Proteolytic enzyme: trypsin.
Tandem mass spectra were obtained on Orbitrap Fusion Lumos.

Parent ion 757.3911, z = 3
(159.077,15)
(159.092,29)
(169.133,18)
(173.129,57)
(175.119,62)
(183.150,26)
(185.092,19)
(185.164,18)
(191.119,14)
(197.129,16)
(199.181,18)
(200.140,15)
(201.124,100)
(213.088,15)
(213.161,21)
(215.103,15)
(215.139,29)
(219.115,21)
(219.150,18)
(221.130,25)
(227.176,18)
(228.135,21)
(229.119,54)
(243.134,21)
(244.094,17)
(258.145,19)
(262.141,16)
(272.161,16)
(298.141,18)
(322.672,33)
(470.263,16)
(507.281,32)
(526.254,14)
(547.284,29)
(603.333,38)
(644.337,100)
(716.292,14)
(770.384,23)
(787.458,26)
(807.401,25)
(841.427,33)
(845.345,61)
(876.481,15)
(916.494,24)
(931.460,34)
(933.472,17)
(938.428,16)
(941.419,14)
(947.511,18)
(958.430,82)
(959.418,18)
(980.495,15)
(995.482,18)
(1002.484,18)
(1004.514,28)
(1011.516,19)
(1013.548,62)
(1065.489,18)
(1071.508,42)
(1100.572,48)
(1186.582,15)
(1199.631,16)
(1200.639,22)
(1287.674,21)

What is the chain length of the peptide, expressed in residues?
20 residues.

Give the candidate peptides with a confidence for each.
FTHSENELLVSPEAIDLLDK (confidence 0.99)

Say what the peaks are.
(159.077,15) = ?
(159.092,29) = ?
(169.133,18) = ?
(173.129,57) = ?
(175.119,62) = ?
(183.150,26) = ?
(185.092,19) = ?
(185.164,18) = ?
(191.119,14) = ?
(197.129,16) = ?
(199.181,18) = ?
(200.140,15) = ?
(201.124,100) = ?
(213.088,15) = ?
(213.161,21) = ?
(215.103,15) = ?
(215.139,29) = ?
(219.115,21) = ?
(219.150,18) = ?
(221.130,25) = a2
(227.176,18) = ?
(228.135,21) = ?
(229.119,54) = ?
(243.134,21) = ?
(244.094,17) = ?
(258.145,19) = ?
(262.141,16) = y2
(272.161,16) = ?
(298.141,18) = PEA internal
(322.672,33) = ?
(470.263,16) = NELL internal
(507.281,32) = y9^2
(526.254,14) = ?
(547.284,29) = ?
(603.333,38) = y5
(644.337,100) = ?
(716.292,14) = b6
(770.384,23) = ?
(787.458,26) = y7
(807.401,25) = ?
(841.427,33) = ?
(845.345,61) = b7
(876.481,15) = ?
(916.494,24) = y8
(931.460,34) = ?
(933.472,17) = ?
(938.428,16) = ?
(941.419,14) = b8-NH3
(947.511,18) = ?
(958.430,82) = b8
(959.418,18) = ?
(980.495,15) = ?
(995.482,18) = ?
(1002.484,18) = ?
(1004.514,28) = ?
(1011.516,19) = y18^2
(1013.548,62) = y9
(1065.489,18) = ?
(1071.508,42) = b9
(1100.572,48) = y10
(1186.582,15) = ?
(1199.631,16) = y11
(1200.639,22) = y11+i
(1287.674,21) = ?

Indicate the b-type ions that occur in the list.
b6, b7, b8 and b9.

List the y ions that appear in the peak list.
y2, y5, y7, y8, y9, y10, y11 and y18.

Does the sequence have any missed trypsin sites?
Zero missed sites.